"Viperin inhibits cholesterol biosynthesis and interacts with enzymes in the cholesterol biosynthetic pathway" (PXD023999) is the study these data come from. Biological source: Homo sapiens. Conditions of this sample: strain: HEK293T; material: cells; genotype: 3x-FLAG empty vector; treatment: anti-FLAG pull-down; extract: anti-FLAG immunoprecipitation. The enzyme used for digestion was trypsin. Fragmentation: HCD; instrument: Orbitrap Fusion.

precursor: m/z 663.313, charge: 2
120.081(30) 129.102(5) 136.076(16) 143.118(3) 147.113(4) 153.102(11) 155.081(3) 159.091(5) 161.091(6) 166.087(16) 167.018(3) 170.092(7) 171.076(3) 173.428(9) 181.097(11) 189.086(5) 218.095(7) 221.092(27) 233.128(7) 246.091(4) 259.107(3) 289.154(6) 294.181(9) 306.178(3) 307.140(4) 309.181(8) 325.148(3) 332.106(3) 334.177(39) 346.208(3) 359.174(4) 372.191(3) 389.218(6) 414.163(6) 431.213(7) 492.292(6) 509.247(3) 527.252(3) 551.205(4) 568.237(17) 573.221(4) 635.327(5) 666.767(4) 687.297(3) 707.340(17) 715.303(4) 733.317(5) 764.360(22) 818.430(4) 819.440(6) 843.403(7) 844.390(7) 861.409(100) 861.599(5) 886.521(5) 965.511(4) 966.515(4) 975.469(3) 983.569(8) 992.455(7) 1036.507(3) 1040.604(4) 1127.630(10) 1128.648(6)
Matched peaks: 147.113 is y1, 294.181 is y2, 707.340 is y6, 764.360 is y7, 861.409 is y8, 431.213 is y8(2+), 992.455 is y9, 221.092 is b2, 334.177 is b3, 129.102 is y1-H2O, 843.403 is y8-H2O, 844.390 is y8-NH3, 306.178 is a3, 155.081 is int PG, 414.163 is int PSND, 568.237 is int PGPSND, 120.081 is Imm-F, 136.076 is Imm-Y
Candidates, best first:
1. YGLMPGPSNDFK (prob. 99%)
PTMs: none
Chemical formula: C60H88N14O18S
Calculated mass: 1324.6122 Da
Matched intensity: 57%
Bonds covered: 7 of 11
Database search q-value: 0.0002
Organism: Homo sapiens
Neutral mass: 1324.611 Da